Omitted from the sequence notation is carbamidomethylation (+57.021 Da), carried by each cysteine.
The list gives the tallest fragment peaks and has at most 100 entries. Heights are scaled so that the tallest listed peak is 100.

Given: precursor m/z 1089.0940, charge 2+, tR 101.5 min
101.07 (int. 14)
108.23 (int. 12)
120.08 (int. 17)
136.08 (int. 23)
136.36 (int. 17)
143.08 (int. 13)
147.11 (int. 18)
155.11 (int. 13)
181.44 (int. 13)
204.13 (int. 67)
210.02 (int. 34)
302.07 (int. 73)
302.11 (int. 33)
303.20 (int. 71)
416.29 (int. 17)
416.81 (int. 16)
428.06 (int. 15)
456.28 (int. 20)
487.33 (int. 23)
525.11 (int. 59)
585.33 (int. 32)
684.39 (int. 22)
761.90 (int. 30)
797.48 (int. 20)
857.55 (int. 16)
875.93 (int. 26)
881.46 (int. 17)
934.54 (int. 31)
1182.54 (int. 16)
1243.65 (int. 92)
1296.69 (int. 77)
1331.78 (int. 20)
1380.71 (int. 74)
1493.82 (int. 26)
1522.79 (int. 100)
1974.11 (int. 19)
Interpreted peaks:
y12: 1243.65
y13: 1380.71
y3: 303.20
y2: 204.13
b6: 585.33
b9: 934.54
y14: 1493.82
y5: 487.33
b7: 684.39
b8: 797.48
b5: 456.28
b13: 1331.78
y1: 147.11
y4: 416.29
b17++: 881.46
imm. Q: 101.07
Best candidate: VVSAVEVLHGVQIDEDALVGK
Estimated probability: 0.99
PTMs: none | Molecular formula: C96H161N25O32 | Calculated mass: 2176.1739 Da | Precursor error: -0.2 ppm | Matched intensity: 47% | Cleavages seen: 11 of 20 | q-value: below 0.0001 | Measured neutral mass: 2176.173 Da

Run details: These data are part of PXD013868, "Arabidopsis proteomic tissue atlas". Sample species: Arabidopsis thaliana. Conditions of this sample: strain: Columbia-0; genotype: wild type. Proteins were cut into peptides with trypsin. The instrument in this experiment was Q Exactive HF; ions were fragmented by HCD.